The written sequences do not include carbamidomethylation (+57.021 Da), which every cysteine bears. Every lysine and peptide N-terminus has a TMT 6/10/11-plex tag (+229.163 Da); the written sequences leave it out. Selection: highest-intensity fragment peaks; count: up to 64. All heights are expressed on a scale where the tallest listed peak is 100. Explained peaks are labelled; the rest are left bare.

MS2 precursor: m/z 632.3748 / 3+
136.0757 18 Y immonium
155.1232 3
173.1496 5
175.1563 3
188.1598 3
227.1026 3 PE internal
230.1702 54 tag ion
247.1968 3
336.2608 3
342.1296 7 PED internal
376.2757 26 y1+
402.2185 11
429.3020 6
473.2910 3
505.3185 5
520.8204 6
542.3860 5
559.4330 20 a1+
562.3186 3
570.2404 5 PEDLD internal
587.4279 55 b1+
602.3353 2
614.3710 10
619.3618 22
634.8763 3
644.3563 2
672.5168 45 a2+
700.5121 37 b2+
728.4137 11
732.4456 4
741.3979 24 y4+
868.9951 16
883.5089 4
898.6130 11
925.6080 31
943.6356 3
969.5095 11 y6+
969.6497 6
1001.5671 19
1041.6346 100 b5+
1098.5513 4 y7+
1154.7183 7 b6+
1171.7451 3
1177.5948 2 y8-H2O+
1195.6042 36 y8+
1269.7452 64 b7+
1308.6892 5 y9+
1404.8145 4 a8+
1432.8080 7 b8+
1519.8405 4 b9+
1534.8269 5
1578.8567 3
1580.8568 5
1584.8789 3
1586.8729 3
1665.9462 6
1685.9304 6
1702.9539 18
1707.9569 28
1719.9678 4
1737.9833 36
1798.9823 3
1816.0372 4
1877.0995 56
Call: KIPEDLDYSK
How sure: secure, 99%
Modified residues: only the fixed ones | Chemical formula: C78[13C]12H146N15[15N]3O25 | Monoisotopic mass: 1894.1020 Da | Error: +0.3 ppm | Intensity explained: 58% | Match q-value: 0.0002 | Taxon: Staphylococcus aureus

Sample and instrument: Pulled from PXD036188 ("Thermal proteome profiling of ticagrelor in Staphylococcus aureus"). The biological material was derived from Staphylococcus aureus. Two-dimensional thermal proteome profiling (temperature and ticagrelor concentration) was used to find proteins whose stability or abundance changes when Staphylococcus aureus lysate or live cells are exposed to the antiplatelet drug ticagrelor. This was part of a study of drug combinations in Gram-positive bacteria, where ticagrelor synergised with cationic antibiotics. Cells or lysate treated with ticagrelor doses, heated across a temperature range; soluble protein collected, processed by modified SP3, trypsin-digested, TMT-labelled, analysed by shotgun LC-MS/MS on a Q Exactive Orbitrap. The sample: tmt mix: ticagrelor doses and temperatures (2D thermal proteome profiling). The enzyme used for digestion was trypsin. The data come from Q Exactive.